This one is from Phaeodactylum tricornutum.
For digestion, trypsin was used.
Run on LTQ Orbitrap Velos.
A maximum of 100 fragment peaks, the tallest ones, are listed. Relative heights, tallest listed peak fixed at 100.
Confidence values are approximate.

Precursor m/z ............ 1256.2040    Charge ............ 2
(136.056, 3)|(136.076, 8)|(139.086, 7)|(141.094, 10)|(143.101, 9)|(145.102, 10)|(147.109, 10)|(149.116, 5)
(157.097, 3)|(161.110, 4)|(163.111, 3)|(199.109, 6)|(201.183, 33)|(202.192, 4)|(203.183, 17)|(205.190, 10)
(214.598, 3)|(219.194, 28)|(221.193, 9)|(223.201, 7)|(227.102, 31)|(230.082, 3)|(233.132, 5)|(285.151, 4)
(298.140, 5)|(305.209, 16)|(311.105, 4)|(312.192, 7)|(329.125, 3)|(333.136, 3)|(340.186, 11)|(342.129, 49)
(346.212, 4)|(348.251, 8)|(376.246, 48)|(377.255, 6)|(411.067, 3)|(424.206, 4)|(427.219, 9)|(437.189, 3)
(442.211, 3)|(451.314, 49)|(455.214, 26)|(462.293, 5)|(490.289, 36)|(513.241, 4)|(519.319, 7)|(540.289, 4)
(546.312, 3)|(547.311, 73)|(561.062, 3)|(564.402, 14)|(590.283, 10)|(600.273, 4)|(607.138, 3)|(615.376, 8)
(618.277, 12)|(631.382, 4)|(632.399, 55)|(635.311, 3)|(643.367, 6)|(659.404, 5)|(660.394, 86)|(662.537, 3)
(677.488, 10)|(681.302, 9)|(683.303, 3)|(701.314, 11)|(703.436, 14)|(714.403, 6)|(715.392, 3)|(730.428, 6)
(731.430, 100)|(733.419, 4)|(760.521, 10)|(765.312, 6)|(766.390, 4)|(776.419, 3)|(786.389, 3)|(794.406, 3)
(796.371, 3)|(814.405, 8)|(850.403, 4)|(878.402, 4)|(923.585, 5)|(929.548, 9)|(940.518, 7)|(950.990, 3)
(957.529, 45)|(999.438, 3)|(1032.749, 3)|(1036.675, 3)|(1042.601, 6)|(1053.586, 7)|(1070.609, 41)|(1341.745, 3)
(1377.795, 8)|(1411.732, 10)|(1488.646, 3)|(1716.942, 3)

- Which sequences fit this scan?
    (itraq8)-ANGLAPEIPEDLYM(ox)LIK(itraq8) (0.99)

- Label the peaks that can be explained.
  731.430  b5
660.394  b4
547.311  b3
632.399  a4
451.314  y1
342.129  int(PED)
376.246  b1
957.529  b7
1070.609  b8
490.289  b2
227.102  int(PE)
455.214  int(IPED)
305.209  whole tag
564.402  y2
703.436  a5
618.277  int(PEDLY)
340.186  int(PEI)
677.488  y3
760.521  y4-CH4SO
1411.732  b11
681.302  int(PEIPED)
136.076  imm. Y
348.251  a1
1053.586  b8-NH3
519.319  a3
714.403  b5-NH3
765.312  int(PEDLYM(ox))
643.367  b4-NH3
923.585  y5-CH4SO
298.140  int(APE)
462.293  a2
311.105  int(YM(ox))

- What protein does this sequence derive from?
  Small ribosomal subunit protein uS15 N-terminal domain-containing protein (PTTT1_LOCUS1307, A0A8J9SX59), residues 77 to 93.

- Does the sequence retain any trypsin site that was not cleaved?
  Zero.